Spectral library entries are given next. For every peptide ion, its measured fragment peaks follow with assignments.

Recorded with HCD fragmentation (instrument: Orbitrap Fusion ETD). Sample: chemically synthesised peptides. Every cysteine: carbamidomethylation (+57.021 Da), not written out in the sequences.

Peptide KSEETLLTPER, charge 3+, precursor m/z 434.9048
- [101.072,48]
- [102.055,48] = imm E
- [110.072,41]
- [120.081,53]
- [129.103,341]
- [130.087,78]
- [136.077,223]
- [141.103,52]
- [147.114,114]
- [155.082,42]
- [175.120,440] = y1
- [183.150,46]
- [185.129,43]
- [187.145,79] = int TL-CO
- [189.088,63] = int SE-CO
- [197.167,40]
- [199.109,65] = b2-NH3
- [201.111,206] = y3 2+
- [213.089,47]
- [215.139,87] = int TL
- [216.136,50] = b2
- [217.082,76] = int SE
- [227.104,75] = int PE
- [234.146,52]
- [244.167,25]
- [251.636,77] = y4 2+
- [299.175,49] = y5-H2O 2+
- [304.163,97] = y2
- [344.194,42]
- [345.181,84] = b3
- [362.205,43]
- [378.221,78]
- [383.204,45] = y3-H2O
- [384.190,116] = y3-NH3
- [401.216,999] = y3
- [428.217,45]
- [447.174,53] = int SEET
- [456.214,47] = b4-H2O
- [458.238,163]
- [474.224,81] = b4
- [491.263,44]
- [493.206,40]
- [493.786,89]
- [502.265,635] = y4
- [512.250,61]
- [534.256,225]
- [547.271,25] = a5
- [557.258,284] = b5-H2O
- [571.331,46]
- [575.270,259] = b5
- [597.338,298] = y5-H2O
- [615.350,434] = y5
- [626.335,44]
- [642.356,45]
- [652.332,40]
- [654.328,80]
- [660.364,77] = a6
- [670.342,190] = b6-H2O
- [688.354,455] = b6
- [699.414,41]
- [710.424,67] = y6-H2O
- [755.432,38]
- [773.438,44] = a7
- [801.439,116] = b7
Estimated probability: 99%

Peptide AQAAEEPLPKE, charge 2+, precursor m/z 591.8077
- [102.055,41] = imm E
- [109.278,20]
- [110.072,55]
- [115.087,37] = int AA-CO
- [129.103,284]
- [130.087,37]
- [136.076,37]
- [143.082,49] = int AA
- [147.114,83]
- [155.083,58]
- [166.051,99]
- [172.110,61] = a2
- [175.120,53]
- [178.218,40]
- [183.077,423] = b2-NH3
- [183.150,36]
- [200.104,790] = b2
- [201.087,59] = int AE
- [226.120,43]
- [226.156,465] = int PK
- [227.105,33] = int EP
- [244.168,35]
- [246.184,19]
- [254.114,57] = b3-NH3
- [259.094,42] = int EE
- [271.142,303] = b3
- [272.123,54] = int AAE
- [274.190,18]
- [276.158,107] = y2
- [297.158,29]
- [301.131,47]
- [325.153,34] = b4-NH3
- [330.131,59] = int AEE
- [342.180,32] = b4
- [355.203,30] = y3-H2O
- [356.149,37] = int EEP
- [373.210,999] = y3
- [383.159,45]
- [401.168,100] = int AAEE
- [427.186,19] = int AEEP
- [471.229,26] = b5
- [471.308,43]
- [498.224,59]
- [502.255,34]
- [512.202,27]
- [547.282,56] = y10-H2O 2+
- [574.287,42]
- [582.802,35] = parent-H2O 2+
- [583.352,460] = y5
- [586.337,41]
- [611.312,91]
- [694.382,120] = y6-H2O
- [712.394,96] = y6
- [714.401,34]
- [810.409,31] = b8
- [823.431,51] = y7-H2O
- [841.436,163] = y7
- [882.473,69]
- [912.474,315] = y8
- [938.433,33]
- [939.432,33]
- [965.501,39] = y9-H2O
- [983.509,970] = y9
- [1094.551,62] = y10-NH3
Estimated probability: 99%